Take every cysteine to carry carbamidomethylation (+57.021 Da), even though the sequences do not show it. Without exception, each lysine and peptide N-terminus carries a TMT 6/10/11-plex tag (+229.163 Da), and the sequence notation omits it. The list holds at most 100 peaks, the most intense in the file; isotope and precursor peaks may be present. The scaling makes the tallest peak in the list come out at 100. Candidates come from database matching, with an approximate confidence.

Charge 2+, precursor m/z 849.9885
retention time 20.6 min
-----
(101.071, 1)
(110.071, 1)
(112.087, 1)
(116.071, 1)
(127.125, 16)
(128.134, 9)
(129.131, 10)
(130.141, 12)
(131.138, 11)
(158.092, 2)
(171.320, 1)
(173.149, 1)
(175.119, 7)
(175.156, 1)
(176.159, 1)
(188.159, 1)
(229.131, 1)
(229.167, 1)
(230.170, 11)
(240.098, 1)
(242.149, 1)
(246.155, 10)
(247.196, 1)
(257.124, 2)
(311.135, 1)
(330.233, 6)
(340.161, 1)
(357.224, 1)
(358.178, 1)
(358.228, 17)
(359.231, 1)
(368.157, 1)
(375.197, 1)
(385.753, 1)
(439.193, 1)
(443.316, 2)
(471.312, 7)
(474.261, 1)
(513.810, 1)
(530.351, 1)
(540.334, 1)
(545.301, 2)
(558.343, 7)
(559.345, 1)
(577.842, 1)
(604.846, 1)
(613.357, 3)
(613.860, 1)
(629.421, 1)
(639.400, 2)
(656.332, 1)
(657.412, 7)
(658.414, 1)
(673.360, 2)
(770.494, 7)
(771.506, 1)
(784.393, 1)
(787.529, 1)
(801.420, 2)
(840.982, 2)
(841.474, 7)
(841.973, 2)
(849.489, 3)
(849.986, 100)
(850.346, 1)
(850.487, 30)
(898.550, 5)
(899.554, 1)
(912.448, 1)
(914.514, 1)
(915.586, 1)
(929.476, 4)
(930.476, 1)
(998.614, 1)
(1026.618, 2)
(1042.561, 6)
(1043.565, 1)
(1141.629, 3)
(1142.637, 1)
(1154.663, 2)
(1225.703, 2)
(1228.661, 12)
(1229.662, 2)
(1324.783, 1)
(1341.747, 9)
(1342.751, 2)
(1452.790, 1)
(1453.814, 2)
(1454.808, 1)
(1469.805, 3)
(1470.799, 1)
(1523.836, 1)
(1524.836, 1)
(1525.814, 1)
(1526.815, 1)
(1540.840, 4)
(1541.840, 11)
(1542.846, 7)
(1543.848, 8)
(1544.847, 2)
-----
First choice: QISVLQQQAVEAR [0.99]
Precursor error: -0.2 ppm
Explained intensity: 84%
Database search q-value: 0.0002
From protein: Myosin-9 (MYH9, P14105)
Assignments: {"175.119": "y1 +R", "246.155": "y2 +A", "375.197": "y3 +E", "474.261": "y4 +V", "545.301": "y5 +A", "673.360": "y6 +Q", "801.420": "y7 +Q", "929.476": "y8 +Q", "1042.561": "y9 +L", "1141.629": "y10 +V", "1228.661": "y11 +S", "1341.747": "y12 +I", "358.228": "b1 +Q", "471.312": "b2 +I", "558.343": "b3 +S", "657.412": "b4 +V", "770.494": "b5 +L", "898.550": "b6 +Q", "1026.618": "b7 +Q", "1154.663": "b8 +Q", "1225.703": "b9 +A", "1324.783": "b10 +V", "1453.814": "b11 +E", "158.092": "y1-NH3", "229.131": "y2-NH3", "656.332": "y6-NH3", "784.393": "y7-NH3", "912.448": "y8-NH3", "540.334": "b3-H2O", "639.400": "b4-H2O", "330.233": "a1", "443.316": "a2", "530.351": "a3", "629.421": "a4", "998.614": "a7", "840.982": "precursor-H2O++", "841.474": "precursor-NH3++", "849.986": "precursor++", "242.149": "int(LQ)", "257.124": "int(QQ)", "101.071": "immonium Q", "112.087": "immonium R-NH3", "230.170": "cleaved tag", "127.125": "reporter", "128.134": "reporter", "129.131": "reporter", "130.141": "reporter", "131.138": "reporter", "359.231": "b1 iso1", "559.345": "b3 iso1", "658.414": "b4 iso1", "841.973": "precursor-NH3++ iso1", "850.487": "precursor++ iso1", "899.554": "b6 iso1", "930.476": "y8 iso1", "1043.565": "y9 iso1", "1142.637": "y10 iso1", "1229.662": "y11 iso1", "1342.751": "y12 iso1", "1454.808": "b11 iso1"}

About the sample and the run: Sample source (organism): Gallus gallus. Sample details: strain: specific-pathogen-free chicken; material: bursa of Fabricius; fraction: 5. The protein sample was treated with trypsin for digestion. Peptides were fragmented with HCD and the spectra were recorded on Q Exactive Plus.